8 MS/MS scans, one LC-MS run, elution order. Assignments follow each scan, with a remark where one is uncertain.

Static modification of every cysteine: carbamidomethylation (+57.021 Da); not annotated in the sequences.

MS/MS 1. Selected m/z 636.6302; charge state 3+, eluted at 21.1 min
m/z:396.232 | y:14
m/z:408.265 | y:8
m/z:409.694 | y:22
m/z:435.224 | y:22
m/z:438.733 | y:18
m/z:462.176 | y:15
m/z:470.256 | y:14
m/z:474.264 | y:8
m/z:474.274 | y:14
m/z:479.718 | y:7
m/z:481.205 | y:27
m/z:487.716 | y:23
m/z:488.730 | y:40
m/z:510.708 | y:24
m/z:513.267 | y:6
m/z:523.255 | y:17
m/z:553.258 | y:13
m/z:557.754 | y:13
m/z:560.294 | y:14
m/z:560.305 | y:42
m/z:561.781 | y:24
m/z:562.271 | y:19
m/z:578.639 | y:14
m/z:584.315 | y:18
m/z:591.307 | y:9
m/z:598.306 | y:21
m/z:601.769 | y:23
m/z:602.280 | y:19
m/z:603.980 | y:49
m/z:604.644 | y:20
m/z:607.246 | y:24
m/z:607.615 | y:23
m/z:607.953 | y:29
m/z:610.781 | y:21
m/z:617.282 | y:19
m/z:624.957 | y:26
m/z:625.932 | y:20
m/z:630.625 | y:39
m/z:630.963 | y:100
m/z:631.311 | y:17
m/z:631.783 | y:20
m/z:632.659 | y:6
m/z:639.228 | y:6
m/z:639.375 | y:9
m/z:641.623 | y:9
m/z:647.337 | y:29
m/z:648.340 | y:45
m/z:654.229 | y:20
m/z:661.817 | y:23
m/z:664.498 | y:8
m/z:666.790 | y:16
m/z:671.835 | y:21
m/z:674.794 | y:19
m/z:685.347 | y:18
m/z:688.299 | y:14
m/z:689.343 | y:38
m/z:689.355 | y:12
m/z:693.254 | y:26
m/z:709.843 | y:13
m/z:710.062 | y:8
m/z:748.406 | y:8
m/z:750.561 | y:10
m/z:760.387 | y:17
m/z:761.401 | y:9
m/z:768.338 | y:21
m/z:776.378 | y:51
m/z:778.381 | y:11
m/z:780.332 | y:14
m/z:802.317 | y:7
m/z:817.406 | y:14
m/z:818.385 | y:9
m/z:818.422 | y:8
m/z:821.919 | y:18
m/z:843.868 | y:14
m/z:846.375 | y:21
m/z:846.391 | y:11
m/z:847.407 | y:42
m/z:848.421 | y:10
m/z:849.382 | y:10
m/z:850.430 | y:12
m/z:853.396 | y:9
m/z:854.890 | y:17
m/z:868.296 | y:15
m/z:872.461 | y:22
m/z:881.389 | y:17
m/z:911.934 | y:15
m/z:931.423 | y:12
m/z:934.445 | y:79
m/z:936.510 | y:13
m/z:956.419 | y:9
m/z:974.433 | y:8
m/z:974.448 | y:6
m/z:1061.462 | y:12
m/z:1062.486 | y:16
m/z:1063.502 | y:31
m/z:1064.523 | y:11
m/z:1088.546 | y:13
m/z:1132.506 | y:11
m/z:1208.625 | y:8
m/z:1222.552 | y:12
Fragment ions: 560.305 (y6); 647.337 (y7); 776.378 (y8); 847.407 (y9); 934.445 (y10); 1062.486 (y11); 846.391 (b7); 974.448 (b8); 1061.462 (b9); 1132.506 (b10); 674.794 (b12²⁺); 881.389 (b17²⁺); 671.835 (y14-NH3²⁺); 748.406 (b7-H3PO4); 956.419 (b8-H2O); 438.733 (b8-H3PO4²⁺); 557.754 (b10-H2O²⁺); 843.868 (b16-H2O²⁺); 818.385 (a7); 603.980 (p-H3PO4³⁺); 630.625 (p-H2O³⁺); 630.963 (p-NH3³⁺)
Suggested sequence: S(+79.97)PQRSPLQSAESSPTAGK
Confidence: 0.55
Other contenders: SPQRS(+79.97)PLQSAESSPTAGK (0.35)
Same sequence; the site is what is uncertain.
Source protein: Testis-expressed protein 2 (TEX2, Q8IWB9)

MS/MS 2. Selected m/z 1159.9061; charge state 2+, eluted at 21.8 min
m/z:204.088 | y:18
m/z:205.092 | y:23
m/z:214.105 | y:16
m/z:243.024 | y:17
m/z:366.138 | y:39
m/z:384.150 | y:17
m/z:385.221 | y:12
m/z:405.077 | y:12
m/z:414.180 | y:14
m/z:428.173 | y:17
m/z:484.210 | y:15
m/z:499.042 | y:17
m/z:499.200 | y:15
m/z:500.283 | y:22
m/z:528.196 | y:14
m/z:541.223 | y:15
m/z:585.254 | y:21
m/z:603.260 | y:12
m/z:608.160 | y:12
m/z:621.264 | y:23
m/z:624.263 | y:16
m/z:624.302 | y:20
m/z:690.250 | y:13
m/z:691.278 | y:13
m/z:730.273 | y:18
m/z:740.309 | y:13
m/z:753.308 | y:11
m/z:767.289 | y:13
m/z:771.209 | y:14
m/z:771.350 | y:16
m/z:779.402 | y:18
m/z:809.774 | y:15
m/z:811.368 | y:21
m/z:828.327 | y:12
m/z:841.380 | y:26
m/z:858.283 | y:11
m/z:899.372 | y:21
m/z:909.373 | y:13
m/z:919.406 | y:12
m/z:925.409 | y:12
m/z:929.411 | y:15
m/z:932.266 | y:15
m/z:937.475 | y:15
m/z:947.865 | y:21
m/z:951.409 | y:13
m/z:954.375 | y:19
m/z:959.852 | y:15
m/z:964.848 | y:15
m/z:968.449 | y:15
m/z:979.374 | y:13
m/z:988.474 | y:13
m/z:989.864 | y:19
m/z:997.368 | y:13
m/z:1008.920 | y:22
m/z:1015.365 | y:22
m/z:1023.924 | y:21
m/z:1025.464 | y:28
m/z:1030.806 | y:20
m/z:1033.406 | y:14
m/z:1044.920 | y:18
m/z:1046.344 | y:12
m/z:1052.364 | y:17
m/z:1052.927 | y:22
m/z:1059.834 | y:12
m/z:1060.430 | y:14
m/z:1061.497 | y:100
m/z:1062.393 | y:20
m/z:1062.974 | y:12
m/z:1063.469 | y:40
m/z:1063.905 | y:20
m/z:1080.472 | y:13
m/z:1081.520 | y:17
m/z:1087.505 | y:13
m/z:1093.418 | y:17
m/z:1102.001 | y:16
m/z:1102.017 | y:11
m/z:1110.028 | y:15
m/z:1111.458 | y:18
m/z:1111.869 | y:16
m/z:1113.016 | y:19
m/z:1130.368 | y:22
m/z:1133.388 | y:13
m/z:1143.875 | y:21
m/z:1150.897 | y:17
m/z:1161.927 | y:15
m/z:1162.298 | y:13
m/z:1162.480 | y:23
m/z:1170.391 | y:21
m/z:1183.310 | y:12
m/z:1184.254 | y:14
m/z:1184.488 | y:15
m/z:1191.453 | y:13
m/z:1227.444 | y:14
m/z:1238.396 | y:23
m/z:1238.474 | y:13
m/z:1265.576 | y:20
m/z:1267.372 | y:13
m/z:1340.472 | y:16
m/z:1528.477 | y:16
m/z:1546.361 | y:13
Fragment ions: 621.264 (y5); 1528.477 (y13); 603.260 (b6); 919.406 (b9); 858.283 (y7-NH3); 1015.365 (y9-H3PO4); 1130.368 (y10-H3PO4); 1267.372 (y11-H2O); 809.774 (y15-H3PO4²⁺); 585.254 (b6-H2O); 1150.897 (p-H2O²⁺)
Suggested sequence: EVGSTETSQDGDAS(+79.97)SS(+79.97)EGEMR
Confidence: 0.45
Other contenders: EVGSTETSQDGDASS(+79.97)S(+79.97)EGEMR (0.25); EVGSTETSQDGDAS(+79.97)S(+79.97)SEGEMR (0.20)
Same sequence; the site is what is uncertain.
Source protein: PHD finger protein 23 (PHF23, Q9BUL5)

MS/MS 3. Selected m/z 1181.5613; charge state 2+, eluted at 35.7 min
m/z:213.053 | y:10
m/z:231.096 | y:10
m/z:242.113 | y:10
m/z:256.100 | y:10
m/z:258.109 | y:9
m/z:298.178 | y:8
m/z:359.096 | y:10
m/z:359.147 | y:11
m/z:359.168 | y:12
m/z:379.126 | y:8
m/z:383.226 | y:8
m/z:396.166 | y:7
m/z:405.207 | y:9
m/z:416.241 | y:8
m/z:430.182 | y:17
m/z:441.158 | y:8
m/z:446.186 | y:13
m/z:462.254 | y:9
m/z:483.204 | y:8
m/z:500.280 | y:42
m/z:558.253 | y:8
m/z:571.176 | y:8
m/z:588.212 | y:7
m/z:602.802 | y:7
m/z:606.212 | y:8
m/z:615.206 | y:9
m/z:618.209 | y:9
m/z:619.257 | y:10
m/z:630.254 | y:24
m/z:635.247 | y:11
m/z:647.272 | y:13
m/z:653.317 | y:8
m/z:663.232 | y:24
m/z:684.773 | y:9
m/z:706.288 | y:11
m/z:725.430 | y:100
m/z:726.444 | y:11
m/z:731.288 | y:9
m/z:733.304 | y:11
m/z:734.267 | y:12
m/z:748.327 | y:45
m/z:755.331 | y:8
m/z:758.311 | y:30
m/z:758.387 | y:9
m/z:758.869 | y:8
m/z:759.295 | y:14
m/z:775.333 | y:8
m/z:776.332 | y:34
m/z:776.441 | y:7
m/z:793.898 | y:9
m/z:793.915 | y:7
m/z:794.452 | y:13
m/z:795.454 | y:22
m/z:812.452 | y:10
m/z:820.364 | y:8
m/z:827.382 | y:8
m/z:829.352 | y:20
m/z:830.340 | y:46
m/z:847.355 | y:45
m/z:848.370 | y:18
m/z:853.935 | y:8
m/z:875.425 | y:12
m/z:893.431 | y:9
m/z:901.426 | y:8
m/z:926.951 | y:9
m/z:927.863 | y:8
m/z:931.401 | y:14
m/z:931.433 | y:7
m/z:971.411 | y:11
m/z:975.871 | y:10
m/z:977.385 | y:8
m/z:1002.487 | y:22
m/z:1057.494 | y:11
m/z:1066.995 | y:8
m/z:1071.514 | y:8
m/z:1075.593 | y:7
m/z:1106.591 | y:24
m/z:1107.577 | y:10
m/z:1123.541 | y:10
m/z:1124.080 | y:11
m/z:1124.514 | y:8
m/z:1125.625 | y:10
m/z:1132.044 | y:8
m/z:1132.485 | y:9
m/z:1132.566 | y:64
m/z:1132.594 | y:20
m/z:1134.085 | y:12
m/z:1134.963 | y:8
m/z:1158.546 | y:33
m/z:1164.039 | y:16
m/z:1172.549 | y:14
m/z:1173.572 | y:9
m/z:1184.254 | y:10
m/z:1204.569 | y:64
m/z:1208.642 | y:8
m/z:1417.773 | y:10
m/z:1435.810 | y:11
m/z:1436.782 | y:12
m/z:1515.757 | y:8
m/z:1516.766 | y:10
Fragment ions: 500.280 (y4); 725.430 (y6); 1204.569 (y10); 653.317 (y11²⁺); 1515.757 (y13); 758.387 (y13²⁺); 793.898 (y14²⁺); 1002.487 (y18²⁺); 1066.995 (y19²⁺); 446.186 (b4); 606.212 (b5); 663.232 (b6); 776.332 (b7); 847.355 (b8); 1057.494 (b10); 1158.546 (b11); 794.452 (y7-H3PO4); 1106.591 (y10-H3PO4); 1417.773 (y13-H3PO4); 588.212 (b5-H2O); 758.311 (b7-H2O); 759.295 (b7-NH3); 829.352 (b8-H2O); 830.340 (b8-NH3); 635.247 (a6); 748.327 (a7); 1132.566 (p-H3PO4²⁺); 1172.549 (p-H2O²⁺); 258.109 (int(QE)); 383.226 (int(APLT)); 1516.766 (y13+i)
Suggested sequence: TQESCGIAPLTPSQS(+79.97)PKPEVR
Confidence: 0.90
Other contenders: TQESCGIAPLTPS(+79.97)QSPKPEVR (0.05)
Same sequence; the site is what is uncertain.
Modifications: phosphorylation on S15; Source protein: Heat shock 70 kDa protein 12B (HSPA12B, Q96MM6); Residues the ladder does not order: T1-Q2, P9-L10, P12-S15, P16-K17, P18-R21

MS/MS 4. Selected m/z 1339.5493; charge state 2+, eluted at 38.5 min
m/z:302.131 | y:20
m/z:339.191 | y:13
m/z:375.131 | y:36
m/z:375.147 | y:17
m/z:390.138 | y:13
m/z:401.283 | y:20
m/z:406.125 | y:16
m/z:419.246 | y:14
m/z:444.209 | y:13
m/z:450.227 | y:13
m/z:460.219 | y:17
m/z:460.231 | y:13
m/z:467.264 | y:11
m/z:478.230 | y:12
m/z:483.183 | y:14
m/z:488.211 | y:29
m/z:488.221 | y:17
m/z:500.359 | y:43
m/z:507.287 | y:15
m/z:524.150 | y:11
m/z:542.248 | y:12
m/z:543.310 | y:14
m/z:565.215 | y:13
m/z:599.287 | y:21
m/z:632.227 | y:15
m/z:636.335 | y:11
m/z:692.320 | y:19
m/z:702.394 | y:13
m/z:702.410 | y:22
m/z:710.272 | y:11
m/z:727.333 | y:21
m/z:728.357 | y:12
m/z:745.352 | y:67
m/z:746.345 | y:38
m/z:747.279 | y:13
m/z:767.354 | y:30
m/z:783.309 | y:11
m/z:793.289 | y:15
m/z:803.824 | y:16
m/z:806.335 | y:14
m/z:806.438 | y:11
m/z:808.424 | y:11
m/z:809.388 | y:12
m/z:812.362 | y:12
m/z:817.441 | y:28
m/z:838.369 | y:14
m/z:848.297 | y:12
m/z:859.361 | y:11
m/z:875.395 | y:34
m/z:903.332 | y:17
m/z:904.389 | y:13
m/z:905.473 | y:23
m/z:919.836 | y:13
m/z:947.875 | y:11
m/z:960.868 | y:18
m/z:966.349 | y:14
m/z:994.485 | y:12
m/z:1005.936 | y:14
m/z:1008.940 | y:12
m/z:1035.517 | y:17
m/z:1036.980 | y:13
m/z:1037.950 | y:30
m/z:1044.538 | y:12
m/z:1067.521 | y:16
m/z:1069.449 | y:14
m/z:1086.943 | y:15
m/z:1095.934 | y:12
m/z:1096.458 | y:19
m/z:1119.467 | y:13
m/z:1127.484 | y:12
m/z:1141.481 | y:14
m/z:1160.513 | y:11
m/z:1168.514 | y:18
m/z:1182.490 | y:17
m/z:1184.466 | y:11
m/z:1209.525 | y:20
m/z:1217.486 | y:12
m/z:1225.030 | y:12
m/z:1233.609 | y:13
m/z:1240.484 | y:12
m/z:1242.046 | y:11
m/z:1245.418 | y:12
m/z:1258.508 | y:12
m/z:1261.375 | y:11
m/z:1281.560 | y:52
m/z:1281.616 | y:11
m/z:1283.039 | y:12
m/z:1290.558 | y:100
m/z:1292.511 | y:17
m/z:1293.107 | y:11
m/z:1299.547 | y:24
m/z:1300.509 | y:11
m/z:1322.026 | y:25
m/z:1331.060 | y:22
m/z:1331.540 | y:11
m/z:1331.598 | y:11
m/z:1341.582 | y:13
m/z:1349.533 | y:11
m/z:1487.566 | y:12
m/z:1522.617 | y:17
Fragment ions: 401.283 (y3); 500.359 (y4); 702.410 (y6); 817.441 (y7); 1095.934 (y19²⁺); 1209.525 (y21²⁺); 375.131 (b3); 488.221 (b4); 745.352 (b6); 1086.943 (y19-H2O²⁺); 1160.513 (y21-H3PO4²⁺); 1225.030 (y22-H3PO4²⁺); 599.287 (b5-NH3); 727.333 (b6-H2O); 460.219 (a4); 1290.558 (p-H3PO4²⁺); 1331.060 (p-NH3²⁺)
Suggested sequence: MENLKEEEDDDSSTAS(+79.97)DSDVLIR
Confidence: 0.40
Other contenders: MENLKEEEDDDS(+79.97)STASDSDVLIR (0.25); MENLKEEEDDDSS(+79.97)TASDSDVLIR (0.20); MENLKEEEDDDSST(+79.97)ASDSDVLIR (0.10)
Same sequence; the site is what is uncertain.
Source protein: Transmembrane protein 104 (TMEM104, Q8NE00)

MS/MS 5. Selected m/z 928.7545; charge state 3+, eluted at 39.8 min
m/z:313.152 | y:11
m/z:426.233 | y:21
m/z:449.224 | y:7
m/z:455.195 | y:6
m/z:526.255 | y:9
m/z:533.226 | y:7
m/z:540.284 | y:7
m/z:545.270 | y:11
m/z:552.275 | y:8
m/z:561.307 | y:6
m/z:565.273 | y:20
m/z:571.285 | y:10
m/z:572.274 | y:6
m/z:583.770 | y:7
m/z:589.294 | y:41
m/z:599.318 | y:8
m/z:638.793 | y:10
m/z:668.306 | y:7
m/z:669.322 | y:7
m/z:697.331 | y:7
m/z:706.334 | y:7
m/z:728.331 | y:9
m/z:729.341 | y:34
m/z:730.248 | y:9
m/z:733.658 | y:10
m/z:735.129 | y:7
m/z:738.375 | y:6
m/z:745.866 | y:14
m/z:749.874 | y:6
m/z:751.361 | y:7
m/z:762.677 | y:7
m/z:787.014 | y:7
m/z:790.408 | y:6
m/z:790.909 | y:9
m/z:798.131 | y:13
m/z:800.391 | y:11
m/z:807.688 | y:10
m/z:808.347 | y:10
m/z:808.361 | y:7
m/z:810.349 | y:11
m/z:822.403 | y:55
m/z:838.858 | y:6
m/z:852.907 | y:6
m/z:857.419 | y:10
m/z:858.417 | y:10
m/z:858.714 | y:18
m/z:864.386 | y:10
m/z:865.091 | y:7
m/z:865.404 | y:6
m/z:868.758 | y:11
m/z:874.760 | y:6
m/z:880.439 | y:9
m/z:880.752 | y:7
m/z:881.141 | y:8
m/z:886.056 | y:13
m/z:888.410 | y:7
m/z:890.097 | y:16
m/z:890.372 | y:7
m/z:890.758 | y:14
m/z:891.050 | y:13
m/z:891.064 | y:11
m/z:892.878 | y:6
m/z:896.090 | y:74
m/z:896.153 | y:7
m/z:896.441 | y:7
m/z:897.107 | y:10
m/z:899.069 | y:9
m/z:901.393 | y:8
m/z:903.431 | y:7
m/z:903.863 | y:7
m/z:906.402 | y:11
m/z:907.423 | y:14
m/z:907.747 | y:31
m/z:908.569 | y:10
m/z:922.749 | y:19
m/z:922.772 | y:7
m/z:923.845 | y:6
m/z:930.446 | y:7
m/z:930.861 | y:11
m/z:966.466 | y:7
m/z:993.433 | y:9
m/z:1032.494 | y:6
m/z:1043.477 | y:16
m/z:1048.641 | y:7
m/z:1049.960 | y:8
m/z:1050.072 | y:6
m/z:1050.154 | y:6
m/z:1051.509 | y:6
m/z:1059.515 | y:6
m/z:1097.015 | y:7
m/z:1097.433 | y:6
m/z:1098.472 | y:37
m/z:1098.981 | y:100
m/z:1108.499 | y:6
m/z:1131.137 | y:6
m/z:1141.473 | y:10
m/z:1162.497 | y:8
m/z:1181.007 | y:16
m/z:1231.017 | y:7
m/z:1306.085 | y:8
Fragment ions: 565.273 (y5); 728.331 (y6); 865.404 (y7); 1051.509 (y9); 526.255 (y9²⁺); 1108.499 (y10); 822.403 (y17²⁺); 1049.960 (y21²⁺); 1098.472 (y22²⁺); 891.050 (y26³⁺); 426.233 (b4); 589.294 (b5); 800.391 (b7); 1141.473 (b10); 571.285 (b5-H2O); 572.274 (b5-NH3); 669.322 (b6-NH3); 1043.477 (b10-H3PO4); 1097.015 (b23-H3PO4²⁺); 896.090 (p-H3PO4³⁺); 907.423 (p-CH4SO³⁺); 922.749 (p-H2O³⁺); 313.152 (int(PNT))
Suggested sequence: LPNTYPNSSS(+79.97)PGPGGLGGSVHYATM(+15.99)AR
Confidence: 0.50
Other contenders: LPNTYPNSS(+79.97)SPGPGGLGGSVHYATM(+15.99)AR (0.20); LPNTYPNS(+79.97)SSPGPGGLGGSVHYATM(+15.99)AR (0.15)
Same sequence; the site is what is uncertain.
Source protein: Dedicator of cytokinesis protein 7 (DOCK7, Q96N67)

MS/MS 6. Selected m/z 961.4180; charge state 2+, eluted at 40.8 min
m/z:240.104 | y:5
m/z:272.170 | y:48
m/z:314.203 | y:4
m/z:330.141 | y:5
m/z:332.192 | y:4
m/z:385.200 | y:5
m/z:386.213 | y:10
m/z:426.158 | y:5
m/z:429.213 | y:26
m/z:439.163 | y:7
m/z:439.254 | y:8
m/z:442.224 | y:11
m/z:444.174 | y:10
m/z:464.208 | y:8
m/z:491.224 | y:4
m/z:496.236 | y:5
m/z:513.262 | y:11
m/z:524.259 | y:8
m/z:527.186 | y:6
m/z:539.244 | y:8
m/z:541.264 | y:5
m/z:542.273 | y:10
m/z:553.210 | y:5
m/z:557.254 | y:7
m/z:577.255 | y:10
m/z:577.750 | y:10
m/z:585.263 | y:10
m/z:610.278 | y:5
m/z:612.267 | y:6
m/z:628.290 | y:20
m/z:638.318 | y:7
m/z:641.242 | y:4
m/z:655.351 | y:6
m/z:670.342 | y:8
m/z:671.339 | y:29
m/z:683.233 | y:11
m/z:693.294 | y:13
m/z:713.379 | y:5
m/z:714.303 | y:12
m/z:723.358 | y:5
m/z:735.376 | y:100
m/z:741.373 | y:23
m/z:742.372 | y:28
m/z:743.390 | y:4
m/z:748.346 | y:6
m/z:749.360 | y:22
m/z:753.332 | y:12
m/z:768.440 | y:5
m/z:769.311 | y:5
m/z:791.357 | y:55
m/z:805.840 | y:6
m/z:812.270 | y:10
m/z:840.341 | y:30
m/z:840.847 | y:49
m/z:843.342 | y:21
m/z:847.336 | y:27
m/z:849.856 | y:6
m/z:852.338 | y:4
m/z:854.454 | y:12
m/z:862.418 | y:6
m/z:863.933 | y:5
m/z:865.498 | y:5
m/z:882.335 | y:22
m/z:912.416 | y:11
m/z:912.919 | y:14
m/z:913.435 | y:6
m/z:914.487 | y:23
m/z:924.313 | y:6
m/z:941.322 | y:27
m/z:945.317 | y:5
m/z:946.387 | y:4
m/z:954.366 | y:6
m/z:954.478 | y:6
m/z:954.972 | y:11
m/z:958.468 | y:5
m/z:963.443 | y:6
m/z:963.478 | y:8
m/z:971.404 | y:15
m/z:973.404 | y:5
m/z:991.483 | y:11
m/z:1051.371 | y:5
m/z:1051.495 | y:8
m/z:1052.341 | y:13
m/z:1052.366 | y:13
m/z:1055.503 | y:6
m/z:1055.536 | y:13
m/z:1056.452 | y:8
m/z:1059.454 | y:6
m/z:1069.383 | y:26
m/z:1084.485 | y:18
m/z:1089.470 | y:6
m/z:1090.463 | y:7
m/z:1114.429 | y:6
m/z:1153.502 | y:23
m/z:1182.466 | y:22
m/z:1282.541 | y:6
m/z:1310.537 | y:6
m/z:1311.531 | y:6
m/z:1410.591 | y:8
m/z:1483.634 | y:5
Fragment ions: 272.170 (y2); 541.264 (y5); 638.318 (y6); 735.376 (y7); 1056.452 (y10); 1153.502 (y11); 577.255 (y11²⁺); 840.341 (y15²⁺); 439.254 (b4); 769.311 (b6); 958.468 (y10-H3PO4); 1055.536 (y11-H3PO4); 693.294 (y13-H3PO4²⁺); 791.357 (y15-H3PO4²⁺); 671.339 (b6-H3PO4); 1089.470 (b10-H3PO4); 912.416 (p-H3PO4²⁺); 464.208 (int(PPPGD)); 527.186 (int(PVYS(+79.97))); 840.847 (y15²⁺+i); 912.919 (p-H3PO4²⁺+i)
Suggested sequence: LEPVYS(+79.97)PPGS(+79.97)PPPGDPR
Confidence: 0.99
Other contenders: nothing close
Modifications: phosphorylation on S6 and phosphorylation on S10; Source protein: Ribosomal protein S6 kinase alpha-4 (RPS6KA4, O75676); Residues the ladder does not order: L1-E2, P3-V4, Y5-S6, P8-S10, P13-D15, P16-R17

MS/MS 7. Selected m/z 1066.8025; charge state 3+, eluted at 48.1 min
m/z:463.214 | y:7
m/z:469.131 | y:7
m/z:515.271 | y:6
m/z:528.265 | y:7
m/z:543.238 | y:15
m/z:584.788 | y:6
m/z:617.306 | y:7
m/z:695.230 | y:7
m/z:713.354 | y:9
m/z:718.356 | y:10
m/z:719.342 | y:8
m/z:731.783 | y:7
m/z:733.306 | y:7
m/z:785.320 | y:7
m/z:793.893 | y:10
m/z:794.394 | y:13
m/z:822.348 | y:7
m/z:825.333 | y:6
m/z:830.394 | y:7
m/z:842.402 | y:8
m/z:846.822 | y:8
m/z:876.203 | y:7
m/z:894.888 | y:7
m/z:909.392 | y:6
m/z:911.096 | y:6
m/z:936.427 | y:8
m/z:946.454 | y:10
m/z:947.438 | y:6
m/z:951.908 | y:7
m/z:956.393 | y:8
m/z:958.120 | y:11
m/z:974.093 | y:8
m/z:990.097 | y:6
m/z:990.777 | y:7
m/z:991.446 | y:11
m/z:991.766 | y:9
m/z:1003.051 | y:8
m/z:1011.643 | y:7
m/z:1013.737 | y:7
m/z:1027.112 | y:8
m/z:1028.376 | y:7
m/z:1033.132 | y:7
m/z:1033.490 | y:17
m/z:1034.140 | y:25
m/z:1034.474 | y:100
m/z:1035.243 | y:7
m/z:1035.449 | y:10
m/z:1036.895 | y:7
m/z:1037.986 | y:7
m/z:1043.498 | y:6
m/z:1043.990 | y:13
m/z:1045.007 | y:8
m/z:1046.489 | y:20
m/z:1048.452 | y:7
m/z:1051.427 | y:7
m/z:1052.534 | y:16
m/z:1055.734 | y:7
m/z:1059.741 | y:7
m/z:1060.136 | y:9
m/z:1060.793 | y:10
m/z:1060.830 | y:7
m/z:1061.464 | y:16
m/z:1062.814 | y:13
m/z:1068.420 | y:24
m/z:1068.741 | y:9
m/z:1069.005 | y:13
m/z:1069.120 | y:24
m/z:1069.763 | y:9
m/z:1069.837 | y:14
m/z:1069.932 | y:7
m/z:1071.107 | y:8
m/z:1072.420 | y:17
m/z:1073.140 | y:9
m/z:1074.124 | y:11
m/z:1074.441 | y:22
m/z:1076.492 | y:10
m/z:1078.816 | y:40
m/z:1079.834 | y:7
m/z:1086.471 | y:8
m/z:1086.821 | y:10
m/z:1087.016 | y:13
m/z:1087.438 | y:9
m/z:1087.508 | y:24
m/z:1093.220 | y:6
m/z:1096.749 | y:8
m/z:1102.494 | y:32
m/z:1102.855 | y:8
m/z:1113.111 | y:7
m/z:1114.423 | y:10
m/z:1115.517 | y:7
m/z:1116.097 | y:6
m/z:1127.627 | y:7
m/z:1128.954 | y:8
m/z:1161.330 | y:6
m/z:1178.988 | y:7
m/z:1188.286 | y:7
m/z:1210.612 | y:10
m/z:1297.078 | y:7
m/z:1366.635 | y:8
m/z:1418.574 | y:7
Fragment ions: 713.354 (y6); 842.402 (y7); 1052.534 (y9); 1043.498 (y19²⁺); 1087.016 (y20²⁺); 469.131 (b4); 695.230 (b6); 846.822 (b16²⁺); 951.908 (b18²⁺); 1178.988 (b22²⁺); 1034.474 (y19-H2O²⁺); 1034.140 (p-H3PO4³⁺); 1060.793 (p-H2O³⁺); 1087.508 (y20²⁺+i)
Suggested sequence: TEAS(+79.97)PESMLSPSHGSNPIEDPLEAETQHK
Confidence: 0.70
Other contenders: T(+79.97)EASPESMLSPSHGSNPIEDPLEAETQHK (0.15)
Same sequence; the site is what is uncertain.
Source protein: Bromodomain-containing protein 8 (BRD8, Q9H0E9)

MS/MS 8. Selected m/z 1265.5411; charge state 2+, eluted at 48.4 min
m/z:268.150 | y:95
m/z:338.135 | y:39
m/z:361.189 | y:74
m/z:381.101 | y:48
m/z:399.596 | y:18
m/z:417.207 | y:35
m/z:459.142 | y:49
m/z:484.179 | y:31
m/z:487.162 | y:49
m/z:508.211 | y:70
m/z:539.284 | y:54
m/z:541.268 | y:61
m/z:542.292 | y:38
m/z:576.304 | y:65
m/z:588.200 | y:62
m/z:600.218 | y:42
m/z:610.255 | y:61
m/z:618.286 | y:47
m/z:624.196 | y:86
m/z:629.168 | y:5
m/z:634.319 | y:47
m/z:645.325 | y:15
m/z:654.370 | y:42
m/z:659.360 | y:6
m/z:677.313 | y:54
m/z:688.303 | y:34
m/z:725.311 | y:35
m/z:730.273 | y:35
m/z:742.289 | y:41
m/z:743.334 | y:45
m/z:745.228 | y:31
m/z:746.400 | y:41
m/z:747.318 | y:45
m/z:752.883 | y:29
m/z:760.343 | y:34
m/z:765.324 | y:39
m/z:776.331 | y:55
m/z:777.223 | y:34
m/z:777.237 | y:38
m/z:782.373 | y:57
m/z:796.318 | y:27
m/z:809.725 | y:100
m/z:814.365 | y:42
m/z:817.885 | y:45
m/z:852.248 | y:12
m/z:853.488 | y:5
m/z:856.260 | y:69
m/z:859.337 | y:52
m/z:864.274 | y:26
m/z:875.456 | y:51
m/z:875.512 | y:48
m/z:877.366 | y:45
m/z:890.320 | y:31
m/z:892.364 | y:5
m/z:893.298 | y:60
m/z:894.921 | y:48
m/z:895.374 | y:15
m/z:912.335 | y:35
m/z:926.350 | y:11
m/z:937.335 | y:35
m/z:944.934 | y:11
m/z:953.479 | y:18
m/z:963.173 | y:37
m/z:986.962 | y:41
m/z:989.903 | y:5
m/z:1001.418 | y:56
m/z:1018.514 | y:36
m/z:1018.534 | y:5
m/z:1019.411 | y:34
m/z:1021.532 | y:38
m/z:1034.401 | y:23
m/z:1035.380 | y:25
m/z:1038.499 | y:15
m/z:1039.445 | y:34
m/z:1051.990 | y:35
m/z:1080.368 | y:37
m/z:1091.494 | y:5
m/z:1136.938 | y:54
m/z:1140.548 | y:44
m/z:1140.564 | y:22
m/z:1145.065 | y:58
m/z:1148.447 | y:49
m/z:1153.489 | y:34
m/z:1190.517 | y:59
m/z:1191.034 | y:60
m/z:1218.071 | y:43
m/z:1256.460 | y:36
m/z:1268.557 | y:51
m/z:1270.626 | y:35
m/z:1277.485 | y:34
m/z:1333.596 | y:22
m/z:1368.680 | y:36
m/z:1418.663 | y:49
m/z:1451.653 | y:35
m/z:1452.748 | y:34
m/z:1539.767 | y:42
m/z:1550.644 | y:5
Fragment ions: 576.304 (y5); 746.400 (y7); 875.456 (y8); 1038.499 (y9); 634.319 (y11²⁺); 338.135 (b3); 777.237 (b7); 864.274 (b8)
Suggested sequence: (-17.03)-QEPS(+79.97)SQGSQSALQTYELGSENVK
Confidence: 0.45
Other contenders: (-17.03)-QEPSS(+79.97)QGSQSALQTYELGSENVK (0.25); (-17.03)-QEPSSQGS(+79.97)QSALQTYELGSENVK (0.10)
Same sequence; the site is what is uncertain.

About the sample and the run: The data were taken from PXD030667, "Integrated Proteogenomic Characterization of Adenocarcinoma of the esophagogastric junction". Sample organism: Homo sapiens. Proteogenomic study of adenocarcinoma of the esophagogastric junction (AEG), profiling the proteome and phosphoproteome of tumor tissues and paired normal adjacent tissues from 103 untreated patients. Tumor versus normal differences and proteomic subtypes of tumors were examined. Proteins were subjected to digestion with trypsin. For these measurements the instrument was autoflex.